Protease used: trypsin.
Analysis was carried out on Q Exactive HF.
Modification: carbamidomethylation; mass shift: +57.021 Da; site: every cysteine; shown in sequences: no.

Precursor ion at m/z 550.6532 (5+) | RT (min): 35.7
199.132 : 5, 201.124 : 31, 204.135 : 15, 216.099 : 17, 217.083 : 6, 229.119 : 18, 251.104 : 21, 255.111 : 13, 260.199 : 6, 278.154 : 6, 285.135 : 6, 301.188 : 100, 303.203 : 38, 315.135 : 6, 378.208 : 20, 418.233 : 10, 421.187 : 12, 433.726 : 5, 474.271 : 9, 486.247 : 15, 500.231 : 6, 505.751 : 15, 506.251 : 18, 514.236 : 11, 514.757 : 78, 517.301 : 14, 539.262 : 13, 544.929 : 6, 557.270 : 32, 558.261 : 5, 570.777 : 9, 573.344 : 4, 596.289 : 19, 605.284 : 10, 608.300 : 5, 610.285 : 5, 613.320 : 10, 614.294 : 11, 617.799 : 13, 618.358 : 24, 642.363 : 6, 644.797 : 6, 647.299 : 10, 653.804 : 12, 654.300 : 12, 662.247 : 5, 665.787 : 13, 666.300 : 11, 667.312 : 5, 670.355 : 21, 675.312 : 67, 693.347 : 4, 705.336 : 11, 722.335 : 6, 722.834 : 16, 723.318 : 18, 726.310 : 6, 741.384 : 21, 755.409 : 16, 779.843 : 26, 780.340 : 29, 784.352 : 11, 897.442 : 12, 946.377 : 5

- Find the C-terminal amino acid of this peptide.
  It is lysine (K).

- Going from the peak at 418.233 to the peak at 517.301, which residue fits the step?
  The distance between the peaks is 99.068, which fits the residue mass of valine (V), 99.068.

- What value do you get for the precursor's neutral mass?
  Mass (neutral) 2748.230 Da, computed as (m/z − 1.00728) × 5.

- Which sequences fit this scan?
  - LSQFHFHWGSTDDYGSEHTVDGVK (0.99)

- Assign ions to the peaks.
  301.188  a3
514.757  y10++
303.203  y3
201.124  b2
780.340  b13++ isotope
779.843  b13++
378.208  y7++
596.289  y11++
506.251  y10-H2O++ isotope
216.099  internal-SQ
755.409  y7
505.751  y10-H2O++
486.247  y9++
517.301  y5
897.442  b7
654.300  y12++ isotope
653.804  y12++
614.294  b10++
418.233  y4
605.284  b10-H2O++
613.320  b5
570.777  b9++
722.335  b12++
285.135  internal-FH
644.797  y12-H2O++
500.231  internal-SQFH
217.083  internal-TD
433.726  y8-H2O++

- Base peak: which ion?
  For m/z 301.188, the assignment is a3: the first 3 residues (LSQ), charge 1+, minus CO.